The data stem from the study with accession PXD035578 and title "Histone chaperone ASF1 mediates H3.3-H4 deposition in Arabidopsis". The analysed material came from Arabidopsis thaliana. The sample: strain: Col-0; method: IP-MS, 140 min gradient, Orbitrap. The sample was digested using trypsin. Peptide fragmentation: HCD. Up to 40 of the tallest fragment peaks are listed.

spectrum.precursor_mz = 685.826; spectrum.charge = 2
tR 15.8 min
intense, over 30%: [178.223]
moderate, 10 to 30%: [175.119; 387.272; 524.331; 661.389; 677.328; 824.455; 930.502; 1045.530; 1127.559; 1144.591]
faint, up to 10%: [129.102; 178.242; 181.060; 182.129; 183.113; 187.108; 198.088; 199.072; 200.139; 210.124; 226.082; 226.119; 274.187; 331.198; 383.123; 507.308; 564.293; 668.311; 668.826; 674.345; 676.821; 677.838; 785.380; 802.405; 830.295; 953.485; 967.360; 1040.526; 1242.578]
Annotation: 175.119 is y1; 274.187 is y2; 387.272 is y3; 524.331 is y4; 661.389 is y5; 331.198 is y5^2; 824.455 is y6; 1040.526 is y8; 1127.559 is y9; 1242.578 is y10; 507.308 is y4-NH3; 226.082 is b2-H2O; 830.295 is b7-NH3; 967.360 is b8-NH3; 676.821 is prec-H2O^2
Best candidate: QDSSEYHHLVR (0.99)
Mods: none
Chemical formula: C58H87N19O20
Calculated mass: 1369.6375 Da
Precursor neutral mass: 1369.637 Da